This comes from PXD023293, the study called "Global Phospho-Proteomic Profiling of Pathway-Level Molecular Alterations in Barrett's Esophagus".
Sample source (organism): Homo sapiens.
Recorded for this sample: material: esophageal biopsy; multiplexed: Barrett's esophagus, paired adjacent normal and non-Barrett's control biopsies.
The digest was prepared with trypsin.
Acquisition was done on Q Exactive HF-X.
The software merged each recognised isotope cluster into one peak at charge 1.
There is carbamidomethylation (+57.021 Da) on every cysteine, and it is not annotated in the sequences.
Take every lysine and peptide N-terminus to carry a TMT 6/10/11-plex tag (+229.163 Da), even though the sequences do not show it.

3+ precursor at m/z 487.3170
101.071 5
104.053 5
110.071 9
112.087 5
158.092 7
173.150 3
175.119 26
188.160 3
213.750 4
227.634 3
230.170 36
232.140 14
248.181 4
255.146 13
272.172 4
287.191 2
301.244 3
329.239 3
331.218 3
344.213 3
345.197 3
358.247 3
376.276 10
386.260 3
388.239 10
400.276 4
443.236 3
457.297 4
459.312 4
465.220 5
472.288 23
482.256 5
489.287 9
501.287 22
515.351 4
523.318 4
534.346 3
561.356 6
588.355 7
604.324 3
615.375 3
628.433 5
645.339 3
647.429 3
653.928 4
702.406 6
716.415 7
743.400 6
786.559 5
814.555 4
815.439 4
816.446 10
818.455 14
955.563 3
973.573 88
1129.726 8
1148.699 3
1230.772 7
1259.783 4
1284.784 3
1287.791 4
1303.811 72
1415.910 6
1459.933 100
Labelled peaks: {"175.119": "y1 +R", "1129.726": "y8", "331.218": "b1 +T", "388.239": "b2 +G", "489.287": "b3 +T", "588.355": "b4 +V", "716.415": "b5 +Q", "158.092": "y1-NH3", "515.351": "y2-NH3", "628.433": "y3-NH3", "1459.933": "precursor", "101.071": "imm. Q", "112.087": "imm. R-NH3", "230.170": "tag ion"}
Peptide: TGTVQVLKR (confidence 0.90)
Mods: only the fixed ones
Precursor error: +0.3 ppm
Backbone bonds with an ion: 6 of 8
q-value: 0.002
Protein's organism: Homo sapiens